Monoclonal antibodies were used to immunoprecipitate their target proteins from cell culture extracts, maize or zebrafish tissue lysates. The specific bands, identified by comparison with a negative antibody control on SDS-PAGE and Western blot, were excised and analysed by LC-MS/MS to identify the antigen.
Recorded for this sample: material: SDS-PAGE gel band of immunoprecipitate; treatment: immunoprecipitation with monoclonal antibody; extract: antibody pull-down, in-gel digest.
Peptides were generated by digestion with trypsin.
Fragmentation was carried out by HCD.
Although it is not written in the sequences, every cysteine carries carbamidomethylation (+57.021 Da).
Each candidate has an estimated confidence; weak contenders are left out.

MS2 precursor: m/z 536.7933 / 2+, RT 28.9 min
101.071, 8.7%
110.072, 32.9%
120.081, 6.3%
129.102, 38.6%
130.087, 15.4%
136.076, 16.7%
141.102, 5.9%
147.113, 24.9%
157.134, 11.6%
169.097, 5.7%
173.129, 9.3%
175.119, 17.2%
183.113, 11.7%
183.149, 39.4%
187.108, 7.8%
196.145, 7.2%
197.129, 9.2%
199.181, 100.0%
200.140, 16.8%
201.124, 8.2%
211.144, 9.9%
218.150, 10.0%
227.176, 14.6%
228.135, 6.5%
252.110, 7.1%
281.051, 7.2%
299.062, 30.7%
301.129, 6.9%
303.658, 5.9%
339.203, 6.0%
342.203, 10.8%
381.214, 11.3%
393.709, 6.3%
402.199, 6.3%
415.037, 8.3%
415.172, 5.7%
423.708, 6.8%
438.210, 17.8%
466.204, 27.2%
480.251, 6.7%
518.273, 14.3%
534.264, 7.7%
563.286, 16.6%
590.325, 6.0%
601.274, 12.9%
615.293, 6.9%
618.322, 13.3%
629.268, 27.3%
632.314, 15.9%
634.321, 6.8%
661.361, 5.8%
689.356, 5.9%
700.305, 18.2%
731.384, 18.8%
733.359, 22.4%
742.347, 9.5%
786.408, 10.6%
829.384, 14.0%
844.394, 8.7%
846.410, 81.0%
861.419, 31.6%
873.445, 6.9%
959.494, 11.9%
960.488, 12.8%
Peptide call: LIDVNHYAK (very strong)
Modified residues: none
Theoretical neutral mass: 1071.5713 Da
Mass error: +0.7 ppm
Bond coverage: 8 of 8
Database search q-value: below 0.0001
Measured neutral mass: 1071.572 Da
Residues whose order the peaks leave open: none
Peak annotations: 110.072 (H immonium); 129.102 (y1-H2O+); 130.087 (y1-NH3+); 136.076 (Y immonium); 147.113 (y1+); 199.181 (a2+); 200.140 (y2-H2O+); 201.124 (y2-NH3+); 218.150 (y2+); 227.176 (b2+); 252.110 (internal NH); 301.129 (internal HY); 342.203 (b3+); 381.214 (y3+); 415.172 (internal NHY); 423.708 (y7++); 466.204 (internal DVNH); 480.251 (y8++); 518.273 (y4+); 615.293 (y5-NH3+); 632.314 (y5+); 731.384 (y6+); 829.384 (y7-NH3+); 846.410 (y7+); 959.494 (y8+)